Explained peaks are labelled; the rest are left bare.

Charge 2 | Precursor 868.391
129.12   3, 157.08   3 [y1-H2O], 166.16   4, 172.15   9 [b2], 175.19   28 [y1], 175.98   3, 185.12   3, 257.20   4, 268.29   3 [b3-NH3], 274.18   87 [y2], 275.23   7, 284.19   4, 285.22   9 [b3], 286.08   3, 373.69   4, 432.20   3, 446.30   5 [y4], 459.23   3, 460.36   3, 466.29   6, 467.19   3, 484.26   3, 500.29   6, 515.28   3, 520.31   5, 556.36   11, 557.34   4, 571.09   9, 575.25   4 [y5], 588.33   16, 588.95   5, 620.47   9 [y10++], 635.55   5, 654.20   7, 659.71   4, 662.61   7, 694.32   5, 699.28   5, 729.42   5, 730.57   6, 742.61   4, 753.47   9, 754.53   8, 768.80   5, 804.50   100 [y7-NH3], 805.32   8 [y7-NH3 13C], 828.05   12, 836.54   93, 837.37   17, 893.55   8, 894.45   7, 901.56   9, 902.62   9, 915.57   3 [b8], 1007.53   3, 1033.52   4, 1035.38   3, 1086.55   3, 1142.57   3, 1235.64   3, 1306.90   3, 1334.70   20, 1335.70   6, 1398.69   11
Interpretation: NGIPDM(ox)RDM(ox)VEGDVR
Est. probability: 99%
Not ruled out: none in contention
Share of listed intensity explained: 40%
Organism: Mycolicibacterium smegmatis
Measured neutral mass: 1734.767 Da

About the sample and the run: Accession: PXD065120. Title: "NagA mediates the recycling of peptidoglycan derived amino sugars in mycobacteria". The specimen is from Mycolicibacterium smegmatis. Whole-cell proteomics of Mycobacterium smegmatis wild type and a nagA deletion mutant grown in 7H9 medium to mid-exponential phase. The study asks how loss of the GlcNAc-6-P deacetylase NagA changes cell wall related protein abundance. Cells grown in 7H9 to OD600 0.8, lysed by lysozyme, bead-beating and sonication; proteins run briefly on SDS-PAGE, in-gel trypsin digestion; nanoLC on Orbitrap Fusion, HCD, label-free. Cleaved with trypsin. Acquired on Orbitrap Fusion. Fragment masses are of low resolution, good to about 0.5 m/z.